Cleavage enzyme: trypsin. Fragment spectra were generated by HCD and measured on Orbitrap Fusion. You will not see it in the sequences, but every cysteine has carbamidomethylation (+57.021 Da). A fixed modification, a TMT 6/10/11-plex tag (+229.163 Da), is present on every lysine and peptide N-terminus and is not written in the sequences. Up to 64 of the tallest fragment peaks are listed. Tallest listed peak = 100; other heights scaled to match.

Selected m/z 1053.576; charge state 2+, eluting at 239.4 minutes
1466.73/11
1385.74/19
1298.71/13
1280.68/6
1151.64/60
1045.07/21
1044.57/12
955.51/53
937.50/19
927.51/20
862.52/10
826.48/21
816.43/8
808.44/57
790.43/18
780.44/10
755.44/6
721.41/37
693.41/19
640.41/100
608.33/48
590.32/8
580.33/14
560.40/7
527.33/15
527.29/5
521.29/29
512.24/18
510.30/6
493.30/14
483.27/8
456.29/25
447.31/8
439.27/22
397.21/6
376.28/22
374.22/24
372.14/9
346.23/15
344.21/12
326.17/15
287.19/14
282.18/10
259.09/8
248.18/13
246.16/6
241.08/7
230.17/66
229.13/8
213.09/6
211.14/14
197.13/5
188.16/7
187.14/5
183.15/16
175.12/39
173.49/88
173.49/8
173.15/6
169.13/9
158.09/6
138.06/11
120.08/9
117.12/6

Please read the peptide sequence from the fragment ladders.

For the precursor at m/z 1053.576 in charge state 2+, the neutral mass is 2105.137 Da.

The y series is read from the C-terminus and starts from water plus a proton (19.018):
y1 175.12: +156.10 = R
y2 246.16: +71.04 = A
y4 456.29: +210.13 = a mass that would fit L/I + P
y5 527.33: +71.04 = A
y6 640.41: +113.08 = L/I
y7 755.44: +115.03 = D
y8 826.48: +71.04 = A
y 1298.71: +472.23 = an unread stretch
y 1385.74: +87.03 = S
MH+ - last y ion: 720.40 = an unread stretch

b series, read from the N-terminus, beginning at a proton (1.007):
b1 287.19: +286.18 = G with the terminal +229.16
b2 374.22: +87.03 = S
b3 521.29: +147.07 = F
b4 608.33: +87.04 = S
b5 721.41: +113.08 = L/I
b6 808.44: +87.03 = S
b7 955.51: +147.07 = F
b9 1151.64: +196.13 = a mass that would fit P + V
b10 1280.68: +129.04 = E
b12 1466.73: +186.05 = a mass that would fit A + D, or E + G

These singly charged ions give only part of the sequence: GSFSLSF[gap 196.13]EADLA[gap 210.13]AR. L is written for L/I.

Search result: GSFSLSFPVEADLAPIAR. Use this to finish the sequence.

The gap of 196.13 is PV, calculated 196.121.
The gap of 210.13 is PI, calculated 210.137.
Total: 2105.136 Da calculated, 2105.137 Da from the precursor.

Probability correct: 0.99
Assignments:
y_1 +R	175.12
y_2 +A	246.16
y_4 +PI	456.29
y_5 +A	527.33
y_6 +L	640.41
y_7 +D	755.44
y_8 +A	826.48
y_12	1298.71
y_13 +S	1385.74
b_1 +G	287.19
b_2 +S	374.22
b_3 +F	521.29
b_4 +S	608.33
b_5 +L	721.41
b_6 +S	808.44
b_7 +F	955.51
b_9 +PV	1151.64
b_10 +E	1280.68
b_12 +AD	1466.73
y_1-NH3	158.09
y_2-NH3	229.13
y_4-NH3	439.27
y_5-NH3	510.30
b_4-H2O	590.32
b_6-H2O	790.43
b_7-H2O	937.50
a_2	346.23
a_3	493.30
a_4	580.33
a_5	693.41
a_6	780.44
a_7	927.51
precursor-H2O++	1044.57
precursor-NH3++	1045.07
PV-CO internal	169.13
PI-CO internal	183.15
PV internal	197.13
PI internal	211.14
LAP internal	282.18
PVE internal	326.17
PVEA internal	397.21
PVEAD internal	512.24
F immonium	120.08
tag ion	230.17